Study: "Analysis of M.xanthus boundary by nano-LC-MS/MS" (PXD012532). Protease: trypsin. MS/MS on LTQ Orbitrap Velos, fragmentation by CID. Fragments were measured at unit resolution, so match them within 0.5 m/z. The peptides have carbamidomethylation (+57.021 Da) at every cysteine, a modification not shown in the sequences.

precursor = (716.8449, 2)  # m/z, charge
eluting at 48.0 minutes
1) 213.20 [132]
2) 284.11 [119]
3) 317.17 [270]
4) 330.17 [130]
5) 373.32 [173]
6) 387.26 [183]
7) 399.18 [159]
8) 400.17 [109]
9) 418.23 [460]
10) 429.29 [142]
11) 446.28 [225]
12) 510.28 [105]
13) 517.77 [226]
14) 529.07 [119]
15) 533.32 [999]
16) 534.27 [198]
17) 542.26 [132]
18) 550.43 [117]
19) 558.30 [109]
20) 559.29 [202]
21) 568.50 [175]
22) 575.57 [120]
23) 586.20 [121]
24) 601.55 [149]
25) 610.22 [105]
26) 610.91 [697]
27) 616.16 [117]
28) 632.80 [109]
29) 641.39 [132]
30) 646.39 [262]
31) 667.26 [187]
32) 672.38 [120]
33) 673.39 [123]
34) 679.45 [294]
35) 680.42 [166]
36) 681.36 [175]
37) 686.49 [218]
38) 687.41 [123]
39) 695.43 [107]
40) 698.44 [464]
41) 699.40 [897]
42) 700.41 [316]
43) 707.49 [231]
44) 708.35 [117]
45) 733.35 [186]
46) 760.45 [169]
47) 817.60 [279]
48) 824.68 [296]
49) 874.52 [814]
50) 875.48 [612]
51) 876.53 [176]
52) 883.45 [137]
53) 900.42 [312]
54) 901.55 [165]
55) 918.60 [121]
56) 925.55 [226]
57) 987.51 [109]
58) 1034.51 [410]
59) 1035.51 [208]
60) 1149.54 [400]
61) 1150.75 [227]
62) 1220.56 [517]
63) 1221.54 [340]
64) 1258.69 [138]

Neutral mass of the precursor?
Evaluating 2 × (m/z − 1.00728) gives 1431.675 Da.

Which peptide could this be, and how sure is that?
VLADCGGNISEAAR 0.99

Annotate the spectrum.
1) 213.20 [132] [b2]
2) 284.11 [119] [b3]
3) 317.17 [270] [y3]
4) 330.17 [130] [?]
5) 373.32 [173] [?]
6) 387.26 [183] [?]
7) 399.18 [159] [b4]
8) 400.17 [109] [?]
9) 418.23 [460] [?]
10) 429.29 [142] [y4-NH3]
11) 446.28 [225] [y4]
12) 510.28 [105] [?]
13) 517.77 [226] [y10^2+]
14) 529.07 [119] [?]
15) 533.32 [999] [y5]
16) 534.27 [198] [y5 isotope]
17) 542.26 [132] [?]
18) 550.43 [117] [?]
19) 558.30 [109] [?]
20) 559.29 [202] [b5]
21) 568.50 [175] [?]
22) 575.57 [120] [y11^2+]
23) 586.20 [121] [?]
24) 601.55 [149] [?]
25) 610.22 [105] [?]
26) 610.91 [697] [y12^2+]
27) 616.16 [117] [?]
28) 632.80 [109] [?]
29) 641.39 [132] [?]
30) 646.39 [262] [y6]
31) 667.26 [187] [?]
32) 672.38 [120] [?]
33) 673.39 [123] [b7]
34) 679.45 [294] [?]
35) 680.42 [166] [?]
36) 681.36 [175] [?]
37) 686.49 [218] [?]
38) 687.41 [123] [?]
39) 695.43 [107] [?]
40) 698.44 [464] [?]
41) 699.40 [897] [?]
42) 700.41 [316] [?]
43) 707.49 [231] [?]
44) 708.35 [117] [?]
45) 733.35 [186] [?]
46) 760.45 [169] [y7]
47) 817.60 [279] [y8]
48) 824.68 [296] [?]
49) 874.52 [814] [y9]
50) 875.48 [612] [?]
51) 876.53 [176] [?]
52) 883.45 [137] [b9-NH3]
53) 900.42 [312] [b9]
54) 901.55 [165] [b9 isotope]
55) 918.60 [121] [?]
56) 925.55 [226] [?]
57) 987.51 [109] [b10]
58) 1034.51 [410] [y10]
59) 1035.51 [208] [y10 isotope]
60) 1149.54 [400] [y11]
61) 1150.75 [227] [?]
62) 1220.56 [517] [y12]
63) 1221.54 [340] [y12 isotope]
64) 1258.69 [138] [b13]

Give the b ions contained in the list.
b2, b3, b4, b5, b7, b9, b10 and b13.

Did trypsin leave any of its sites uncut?
Zero missed sites.

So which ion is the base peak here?
That's y5 at m/z 533.32, in other words the last 5 residues (SEAAR), charge 1+.